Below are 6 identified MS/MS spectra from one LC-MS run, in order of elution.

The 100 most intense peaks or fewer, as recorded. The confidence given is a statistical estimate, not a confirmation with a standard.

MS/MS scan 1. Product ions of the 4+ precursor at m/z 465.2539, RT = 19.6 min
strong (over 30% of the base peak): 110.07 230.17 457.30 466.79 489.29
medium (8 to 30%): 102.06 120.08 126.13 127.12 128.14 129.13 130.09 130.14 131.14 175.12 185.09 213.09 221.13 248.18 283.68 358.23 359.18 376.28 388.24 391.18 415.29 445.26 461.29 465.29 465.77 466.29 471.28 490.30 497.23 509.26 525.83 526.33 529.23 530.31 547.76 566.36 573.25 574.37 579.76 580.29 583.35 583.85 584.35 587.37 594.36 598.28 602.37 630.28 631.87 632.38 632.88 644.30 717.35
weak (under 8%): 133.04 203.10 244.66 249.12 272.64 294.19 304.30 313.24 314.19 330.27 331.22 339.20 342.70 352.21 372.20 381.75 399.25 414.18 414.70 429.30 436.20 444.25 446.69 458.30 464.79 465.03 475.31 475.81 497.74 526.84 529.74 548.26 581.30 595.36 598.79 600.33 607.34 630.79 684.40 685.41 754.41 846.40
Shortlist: {"K[TMT6plex]GDEC[Carbamidomethyl]ELLGHNK[TMT6plex]": "fairly high, 95%"}
Fragment annotation:
376.28: y1
314.19: y3++
684.40: y4
342.70: y4++
399.25: y5++
600.33: y8++
415.29: b2
530.31: b3
330.27: a1
102.06: imm. E
110.07: imm. H
133.04: imm. C(cam)
230.17: whole tag
126.13: reporter
127.12: reporter
128.14: reporter
129.13: reporter
130.14: reporter
131.14: reporter

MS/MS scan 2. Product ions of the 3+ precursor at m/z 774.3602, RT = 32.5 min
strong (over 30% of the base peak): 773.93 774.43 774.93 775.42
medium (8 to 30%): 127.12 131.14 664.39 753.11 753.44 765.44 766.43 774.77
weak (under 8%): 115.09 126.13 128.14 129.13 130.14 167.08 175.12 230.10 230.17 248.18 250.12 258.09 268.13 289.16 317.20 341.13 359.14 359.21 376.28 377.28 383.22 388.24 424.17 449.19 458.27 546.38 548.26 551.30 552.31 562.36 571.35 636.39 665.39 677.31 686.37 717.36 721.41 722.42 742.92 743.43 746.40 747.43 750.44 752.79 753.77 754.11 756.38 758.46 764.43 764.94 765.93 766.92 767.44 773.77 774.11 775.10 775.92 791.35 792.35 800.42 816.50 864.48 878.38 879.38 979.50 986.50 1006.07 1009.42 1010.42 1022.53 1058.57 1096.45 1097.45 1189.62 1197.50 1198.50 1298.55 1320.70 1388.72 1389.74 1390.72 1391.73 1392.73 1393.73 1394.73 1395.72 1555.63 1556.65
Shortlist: {"[TMT6plex]-SAYITPC[Carbamidomethyl]TTSMSNEVC[Carbamidomethyl]NR picked at isotope +1": "high, 99%"}
Fragment annotation:
175.12: y1
289.16: y2
449.19: y3
548.26: y4
677.31: y5
791.35: y6
878.38: y7
1009.42: y8
1096.45: y9
1197.50: y10
1298.55: y11
1555.63: y13
317.20: b1
388.24: b2
551.30: b3
664.39: b4
765.44: b5
1022.53: b7
747.43: b5-H2O
636.39: a4
341.13: TPC[Carbamidomethyl]-H2O internal
359.14: TPC[Carbamidomethyl] internal
230.17: whole tag
126.13: reporter
127.12: reporter
128.14: reporter
129.13: reporter
130.14: reporter
131.14: reporter
552.31: b3 13C
665.39: b4 13C
766.43: b5 13C
767.44: b5 13C2
792.35: y6 13C
879.38: y7 13C
1010.42: y8 13C
1097.45: y9 13C
1198.50: y10 13C
1556.65: y13 13C

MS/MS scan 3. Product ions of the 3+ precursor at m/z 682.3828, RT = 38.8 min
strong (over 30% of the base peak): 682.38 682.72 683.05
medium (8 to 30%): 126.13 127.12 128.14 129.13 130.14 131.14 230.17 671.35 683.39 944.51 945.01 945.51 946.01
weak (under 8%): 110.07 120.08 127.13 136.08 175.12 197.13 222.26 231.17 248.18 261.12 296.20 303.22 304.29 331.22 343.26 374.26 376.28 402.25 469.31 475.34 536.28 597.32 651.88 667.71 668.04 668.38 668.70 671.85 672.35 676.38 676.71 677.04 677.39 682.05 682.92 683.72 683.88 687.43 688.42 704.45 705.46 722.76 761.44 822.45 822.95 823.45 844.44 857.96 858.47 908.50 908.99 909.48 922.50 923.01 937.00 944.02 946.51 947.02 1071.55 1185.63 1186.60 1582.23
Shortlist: {"[TMT6plex]-TAPYVVTGSVDQTVK[TMT6plex] plus a sodium ion in place of a proton (+21.982 Da), site not determined": "fairly high, 90%"}
Fragment annotation:
376.28: y1
475.34: y2
704.45: y4
1185.63: y9
822.45: y13++
857.96: y14++
331.22: b1
402.25: b2
761.44: b5
687.43: y4-NH3
303.22: a1
374.26: a2
676.38: precursor-H2O+++
682.38: precursor+++
136.08: imm. Y
230.17: whole tag
126.13: reporter
127.12: reporter
127.13: reporter
128.14: reporter
129.13: reporter
130.14: reporter
131.14: reporter
231.17: whole tag 13C
676.71: precursor-H2O+++ 13C
677.04: precursor-H2O+++ 13C2
682.72: precursor+++ 13C
683.05: precursor+++ 13C2
683.39: precursor+++ 13C3
705.46: y4 13C
822.95: y13++ 13C
823.45: y13++ 13C2

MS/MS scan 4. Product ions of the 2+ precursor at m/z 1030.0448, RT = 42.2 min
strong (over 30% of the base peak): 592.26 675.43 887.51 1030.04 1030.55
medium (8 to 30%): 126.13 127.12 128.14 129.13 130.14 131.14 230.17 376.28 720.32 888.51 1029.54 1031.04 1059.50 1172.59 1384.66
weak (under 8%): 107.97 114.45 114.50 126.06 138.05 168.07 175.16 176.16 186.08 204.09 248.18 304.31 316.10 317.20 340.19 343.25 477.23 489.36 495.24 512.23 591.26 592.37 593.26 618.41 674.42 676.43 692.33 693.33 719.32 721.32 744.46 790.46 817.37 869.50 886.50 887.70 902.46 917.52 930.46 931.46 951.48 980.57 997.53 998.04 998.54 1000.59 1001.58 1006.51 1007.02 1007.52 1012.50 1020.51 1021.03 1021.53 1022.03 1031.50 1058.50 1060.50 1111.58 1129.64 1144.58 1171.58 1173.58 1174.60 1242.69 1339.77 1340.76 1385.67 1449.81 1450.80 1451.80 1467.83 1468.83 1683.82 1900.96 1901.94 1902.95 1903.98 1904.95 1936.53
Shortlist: {"[TMT6plex]-SC[Carbamidomethyl]DQPLEIPN[Deamidated]GEIK[TMT6plex]": "high, 99%"}
Fragment annotation:
376.28: y1
489.36: y2
675.43: y4
790.46: y5
887.51: y6
1000.59: y7
1129.64: y8
1339.77: y10
1467.83: y11
317.20: b1
477.23: b2
592.26: b3
720.32: b4
817.37: b5
930.46: b6
1059.50: b7
1172.59: b8
1384.66: b10
1683.82: b13
869.50: y6-H2O
1449.81: y11-H2O
1450.80: y11-NH3
692.33: a4
902.46: a6
1031.50: a7
1144.58: a8
1021.03: precursor-H2O++
1030.04: precursor++
340.19: PLE internal
230.17: whole tag
126.13: reporter
127.12: reporter
128.14: reporter
129.13: reporter
130.14: reporter
131.14: reporter
593.26: b3 13C
676.43: y4 13C
693.33: a4 13C
721.32: b4 13C
888.51: y6 13C
931.46: b6 13C
1021.53: precursor-H2O++ 13C
1022.03: precursor-H2O++ 13C2
1030.55: precursor++ 13C
1031.04: precursor++ 13C2
1060.50: b7 13C
1173.58: b8 13C
1340.76: y10 13C
1385.67: b10 13C
1451.80: y11-NH3 13C
1468.83: y11 13C

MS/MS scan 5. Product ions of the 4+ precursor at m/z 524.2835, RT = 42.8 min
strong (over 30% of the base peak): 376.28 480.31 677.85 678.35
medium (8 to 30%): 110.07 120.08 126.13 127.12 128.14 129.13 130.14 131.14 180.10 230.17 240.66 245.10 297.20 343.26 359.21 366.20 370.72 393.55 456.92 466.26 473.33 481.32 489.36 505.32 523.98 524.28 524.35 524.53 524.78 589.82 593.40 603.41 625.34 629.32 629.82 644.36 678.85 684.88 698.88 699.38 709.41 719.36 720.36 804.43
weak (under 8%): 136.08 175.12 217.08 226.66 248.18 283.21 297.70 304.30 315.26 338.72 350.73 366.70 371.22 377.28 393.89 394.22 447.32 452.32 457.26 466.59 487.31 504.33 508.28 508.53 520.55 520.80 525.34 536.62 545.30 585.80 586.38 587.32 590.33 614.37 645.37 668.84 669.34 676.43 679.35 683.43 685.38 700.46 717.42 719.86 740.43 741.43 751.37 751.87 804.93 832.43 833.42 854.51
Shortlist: {"[TMT6plex]-IHIM[Oxidation]PSLNPDGFEK[TMT6plex] + a sodium ion in place of a proton (+21.982 Da) (site open)": "fairly high, 90%"}
Fragment annotation:
376.28: y1
505.32: y2
709.41: y4
585.80: y8++
629.32: y9++
677.85: y10++
751.37: y11++
343.26: b1
480.31: b2
240.66: b2++
593.40: b3
297.20: b3++
740.43: b4
370.72: b4++
487.31: y2-H2O
668.84: y10-H2O++
676.43: b4-CH4SO
315.26: a1
452.32: a2
508.28: precursor-CH4SO++++
245.10: M[Oxidation]P internal
110.07: imm. H
120.08: imm. F
230.17: whole tag
126.13: reporter
127.12: reporter
128.14: reporter
129.13: reporter
130.14: reporter
131.14: reporter
297.70: b3++ 13C
371.22: b4++ 13C
377.28: y1 13C
481.32: b2 13C
508.53: precursor-CH4SO++++ 13C
629.82: y9++ 13C
669.34: y10-H2O++ 13C
678.35: y10++ 13C
678.85: y10++ 13C2
679.35: y10++ 13C3
741.43: b4 13C
751.87: y11++ 13C

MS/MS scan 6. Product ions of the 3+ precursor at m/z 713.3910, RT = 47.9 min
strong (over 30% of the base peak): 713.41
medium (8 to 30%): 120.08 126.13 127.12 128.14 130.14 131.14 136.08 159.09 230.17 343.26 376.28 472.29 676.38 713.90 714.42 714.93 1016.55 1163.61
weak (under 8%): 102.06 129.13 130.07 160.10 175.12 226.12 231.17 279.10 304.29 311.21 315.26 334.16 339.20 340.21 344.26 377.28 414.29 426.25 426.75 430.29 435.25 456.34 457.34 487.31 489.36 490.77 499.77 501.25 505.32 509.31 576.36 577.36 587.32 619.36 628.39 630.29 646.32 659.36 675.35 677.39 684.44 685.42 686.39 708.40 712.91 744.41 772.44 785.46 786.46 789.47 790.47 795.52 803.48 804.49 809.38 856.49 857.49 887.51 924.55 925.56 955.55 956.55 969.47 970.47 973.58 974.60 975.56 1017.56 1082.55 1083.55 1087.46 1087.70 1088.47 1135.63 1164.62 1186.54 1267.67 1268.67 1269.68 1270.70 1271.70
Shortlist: {"[TMT6plex]-LSPTGTTEFWLGNEK[TMT6plex]": "high, 99%"}
Fragment annotation:
376.28: y1
505.32: y2
619.36: y3
676.38: y4
789.47: y5
975.56: y6
343.26: b1
430.29: b2
628.39: b4
685.42: b5
786.46: b6
887.51: b7
1016.55: b8
1163.61: b9
487.31: y2-H2O
659.36: y4-NH3
772.44: y5-NH3
315.26: a1
1135.63: a9
334.16: FW internal
102.06: imm. E
120.08: imm. F
159.09: imm. W
230.17: whole tag
126.13: reporter
127.12: reporter
128.14: reporter
129.13: reporter
130.14: reporter
131.14: reporter
160.10: imm. W 13C
231.17: whole tag 13C
344.26: b1 13C
377.28: y1 13C
677.39: y4 13C
790.47: y5 13C
1017.56: b8 13C
1164.62: b9 13C

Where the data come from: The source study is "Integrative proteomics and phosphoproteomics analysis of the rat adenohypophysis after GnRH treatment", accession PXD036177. Derived from Rattus norvegicus. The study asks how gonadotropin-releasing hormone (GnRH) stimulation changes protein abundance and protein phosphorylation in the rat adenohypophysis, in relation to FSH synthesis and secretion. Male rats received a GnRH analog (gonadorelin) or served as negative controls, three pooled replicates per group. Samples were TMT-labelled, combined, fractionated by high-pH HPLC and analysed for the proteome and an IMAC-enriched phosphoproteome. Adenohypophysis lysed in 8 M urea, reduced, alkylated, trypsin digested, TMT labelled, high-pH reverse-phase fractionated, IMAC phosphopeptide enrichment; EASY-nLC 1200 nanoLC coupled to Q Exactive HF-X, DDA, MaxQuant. Experimental condition: material: adenohypophysis; multiplexed conditions: negative control and GnRH (gonadorelin) treated. The enzyme used for digestion was trypsin. The method of fragmentation was HCD.